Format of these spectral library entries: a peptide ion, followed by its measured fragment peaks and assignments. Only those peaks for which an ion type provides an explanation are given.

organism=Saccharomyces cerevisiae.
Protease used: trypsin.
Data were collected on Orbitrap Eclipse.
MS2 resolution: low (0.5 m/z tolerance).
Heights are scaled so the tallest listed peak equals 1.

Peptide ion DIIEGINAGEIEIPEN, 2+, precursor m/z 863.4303
(1367.80, 1.000) [b13] / (1368.75, 0.475) [b13 isotope] / (359.17, 0.340) [y3] / (1012.51, 0.197) [b10] / (1085.50, 0.178) [y10] /
(1108.63, 0.175) [b11-NH3] / (472.17, 0.113) [y4] / (641.36, 0.105) [b6] / (995.56, 0.103) [b10-NH3] / (714.40, 0.101) [y6] /
(1086.56, 0.091) [y10 isotope] / (1236.54, 0.064) [b12-H2O] / (1254.53, 0.063) [b12] / (900.58, 0.061) [y8] / (471.14, 0.046) [b4] /
(1384.58, 0.037) [y13]
Estimated confidence: high